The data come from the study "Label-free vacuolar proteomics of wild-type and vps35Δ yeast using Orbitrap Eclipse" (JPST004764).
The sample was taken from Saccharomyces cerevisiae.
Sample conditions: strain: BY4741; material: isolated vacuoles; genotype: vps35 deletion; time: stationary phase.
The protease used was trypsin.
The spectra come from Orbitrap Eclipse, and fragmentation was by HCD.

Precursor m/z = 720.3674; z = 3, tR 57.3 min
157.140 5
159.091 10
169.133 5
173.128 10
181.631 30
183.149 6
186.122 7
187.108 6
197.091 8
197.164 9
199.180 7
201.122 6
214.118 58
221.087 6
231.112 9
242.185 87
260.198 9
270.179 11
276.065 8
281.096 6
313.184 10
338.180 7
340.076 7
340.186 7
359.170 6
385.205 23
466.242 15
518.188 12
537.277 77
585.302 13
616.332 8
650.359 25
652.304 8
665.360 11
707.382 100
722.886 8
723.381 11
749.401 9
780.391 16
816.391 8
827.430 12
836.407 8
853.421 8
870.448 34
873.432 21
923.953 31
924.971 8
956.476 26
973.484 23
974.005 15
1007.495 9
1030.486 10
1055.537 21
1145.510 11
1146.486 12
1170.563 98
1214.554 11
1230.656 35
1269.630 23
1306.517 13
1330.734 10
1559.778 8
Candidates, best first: {"VNVTWDDVGGLDEIKEELK": 0.90}
Theoretical neutral mass: 2158.0794 Da | Mass error: +0.5 ppm | Cleavages seen: 8 of 18 | Species: Saccharomyces cerevisiae | Observed mass: 2158.080 Da | Termini: one end was not made by the enzyme
What each peak is:
157.140 5 ?
159.091 10 imm W
169.133 5 ?
173.128 10 ?
181.631 30 ?
183.149 6 ?
186.122 7 a2
187.108 6 ?
197.091 8 b2-NH3
197.164 9 ?
199.180 7 ?
201.122 6 ?
214.118 58 b2
221.087 6 ?
231.112 9 ?
242.185 87 y2-H2O
260.198 9 y2
270.179 11 ?
276.065 8 ?
281.096 6 ?
313.184 10 b3
338.180 7 ?
340.076 7 ?
340.186 7 ?
359.170 6 ?
385.205 23 ?
466.242 15 ?
518.188 12 int. TWDD
537.277 77 ?
585.302 13 ?
616.332 8 ?
650.359 25 ?
652.304 8 ?
665.360 11 y12++
707.382 100 ?
722.886 8 y13++
723.381 11 ?
749.401 9 ?
780.391 16 y14++
816.391 8 ?
827.430 12 ?
836.407 8 ?
853.421 8 ?
870.448 34 ?
873.432 21 y15++
923.953 31 y16++
924.971 8 ?
956.476 26 ?
973.484 23 y17++
974.005 15 ?
1007.495 9 ?
1030.486 10 ?
1055.537 21 ?
1145.510 11 ?
1146.486 12 ?
1170.563 98 ?
1214.554 11 ?
1230.656 35 y11
1269.630 23 ?
1306.517 13 ?
1330.734 10 ?
1559.778 8 y14